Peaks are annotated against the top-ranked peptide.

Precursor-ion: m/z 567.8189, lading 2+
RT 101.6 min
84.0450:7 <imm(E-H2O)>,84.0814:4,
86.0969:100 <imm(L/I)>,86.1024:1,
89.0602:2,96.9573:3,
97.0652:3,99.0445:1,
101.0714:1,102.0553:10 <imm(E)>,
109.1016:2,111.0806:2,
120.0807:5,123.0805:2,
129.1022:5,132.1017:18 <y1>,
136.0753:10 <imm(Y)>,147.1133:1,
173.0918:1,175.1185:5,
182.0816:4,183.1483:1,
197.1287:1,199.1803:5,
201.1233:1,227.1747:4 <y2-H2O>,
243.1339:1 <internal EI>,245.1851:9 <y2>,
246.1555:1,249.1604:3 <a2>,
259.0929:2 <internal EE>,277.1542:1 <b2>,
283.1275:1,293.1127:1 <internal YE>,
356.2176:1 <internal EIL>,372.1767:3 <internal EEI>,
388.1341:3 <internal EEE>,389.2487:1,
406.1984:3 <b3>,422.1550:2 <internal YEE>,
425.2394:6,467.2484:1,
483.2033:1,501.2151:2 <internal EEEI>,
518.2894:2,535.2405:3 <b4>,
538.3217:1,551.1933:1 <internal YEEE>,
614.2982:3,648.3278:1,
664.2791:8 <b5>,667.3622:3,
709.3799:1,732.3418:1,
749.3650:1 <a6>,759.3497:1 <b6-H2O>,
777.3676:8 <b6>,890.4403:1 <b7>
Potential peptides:
1. LYEEEILIL (prob. 99%)
Mods: none; Elemental formula: C54H87N9O17; Monoisotopic mass: 1133.6220 Da; Precursor error: +1.1 ppm; Intensity explained: 73%; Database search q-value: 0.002; Taxon: Homo sapiens; Neutral mass: 1133.623 Da; Order taken from the database: L1-Y2

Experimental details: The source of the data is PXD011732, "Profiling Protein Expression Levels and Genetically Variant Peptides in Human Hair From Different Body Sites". Taxon: Homo sapiens. The digesting enzyme was trypsin. Acquisition: HCD on Q Exactive.